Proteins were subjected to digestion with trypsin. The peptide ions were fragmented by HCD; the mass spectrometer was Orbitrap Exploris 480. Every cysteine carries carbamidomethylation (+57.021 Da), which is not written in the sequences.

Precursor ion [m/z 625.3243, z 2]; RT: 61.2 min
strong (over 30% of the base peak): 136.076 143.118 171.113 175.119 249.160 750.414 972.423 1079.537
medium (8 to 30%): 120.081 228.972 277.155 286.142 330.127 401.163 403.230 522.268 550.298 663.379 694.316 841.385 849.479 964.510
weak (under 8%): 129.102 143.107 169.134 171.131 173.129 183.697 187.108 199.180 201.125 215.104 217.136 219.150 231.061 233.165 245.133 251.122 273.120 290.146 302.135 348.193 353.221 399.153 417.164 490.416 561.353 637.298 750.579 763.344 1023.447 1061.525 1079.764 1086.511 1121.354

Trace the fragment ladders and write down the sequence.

In neutral form, the 2+ precursor at m/z 625.3243 has a mass of 1248.634 Da.

With water plus a proton (19.018) as the starting point, the y ladder from the C-terminus reads:
y1 175.119: +156.101 = R
y2 290.146: +115.027 = D
y3 403.230: +113.084 = L/I
y4 550.298: +147.068 = F
y5 663.379: +113.081 = L/I
y6 750.414: +87.035 = S
y7 849.479: +99.065 = V
y8 964.510: +115.031 = D
y9 1079.537: +115.027 = D
Last y ion to whole peptide (MH+): 170.10 = a mass that would fit A + V, or G + L/I

From the N-terminus, the b series, with one proton (1.007) as its origin:
b2 171.113: +170.106 = a mass that would fit A + V, or G + L/I
b3 286.142: +115.029 = D
b4 401.163: +115.021 = D

So far the sequence reads <gap 170.106>DDVSLFLDR, with masses in place of the unread parts. Each L may be isoleucine.

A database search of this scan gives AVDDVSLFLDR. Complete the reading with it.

AV weighs 170.106, for the gap of 170.106.
Peptide mass: 1248.635 Da (calculated).

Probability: 99%
Marked peaks: 175.119 = y1; 290.146 = y2; 403.230 = y3; 550.298 = y4; 663.379 = y5; 750.414 = y6; 849.479 = y7; 964.510 = y8; 1079.537 = y9; 171.113 = b2; 286.142 = b3; 401.163 = b4; 273.120 = y2-NH3; 1061.525 = y9-H2O; 143.118 = a2; 173.129 = internal SL-CO; 187.108 = internal VS; 201.125 = internal SL; 215.104 = internal VD; 231.061 = internal DD; 302.135 = internal DVS; 330.127 = internal VDD; 348.193 = internal SLF; 417.164 = internal DDVS; 120.081 = F immonium
Likely interfering peptide: YLMFGDAFER (2+, m/z 624.79): 277.155 = b2; 522.268 = y4; 637.298 = y5; 694.316 = y6; 841.385 = y7; 972.423 = y8